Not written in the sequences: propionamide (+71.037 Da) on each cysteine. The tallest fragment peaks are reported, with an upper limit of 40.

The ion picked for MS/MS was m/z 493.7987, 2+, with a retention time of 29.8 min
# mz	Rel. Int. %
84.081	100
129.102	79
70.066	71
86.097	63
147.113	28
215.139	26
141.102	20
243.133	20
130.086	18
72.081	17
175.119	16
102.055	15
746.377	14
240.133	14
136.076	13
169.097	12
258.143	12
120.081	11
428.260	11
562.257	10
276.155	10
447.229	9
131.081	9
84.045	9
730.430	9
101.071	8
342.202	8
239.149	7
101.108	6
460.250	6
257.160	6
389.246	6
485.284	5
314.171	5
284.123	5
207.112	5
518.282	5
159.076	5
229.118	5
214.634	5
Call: KQLVEIEK 99%
Modified residues: none
Molecular formula: C44H79N11O14
Theoretical neutral mass: 985.5808 Da
Explained intensity: 60%
Cleavages seen: 4 of 7
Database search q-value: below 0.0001
Observed mass: 985.583 Da
Order not shown by the fragments: K1-Q2, L3-V4, E5-I6
Peak assignments: 147.113 y1 | 276.155 y2 | 518.282 y4 | 730.430 y6 | 257.160 b2 | 129.102 y1-H2O | 130.086 y1-NH3 | 258.143 y2-H2O | 239.149 b2-H2O | 240.133 b2-NH3 | 101.108 a1 | 485.284 precursor-NH3++ | 342.202 int. LVE | 72.081 V immonium | 84.045 E-H2O immonium | 84.081 K-NH3 immonium | 86.097 L/I immonium | 101.071 Q immonium | 102.055 E immonium

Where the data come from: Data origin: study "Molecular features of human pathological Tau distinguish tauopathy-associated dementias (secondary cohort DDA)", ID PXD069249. Sample: Homo sapiens. Sample details: material: brain tissue, Brodmann area 39; extract: sarkosyl-insoluble fraction; clinical group: corticobasal degeneration. The proteins underwent trypsin digestion. Mass spectrometer: Q Exactive HF. Fragmentation method: HCD.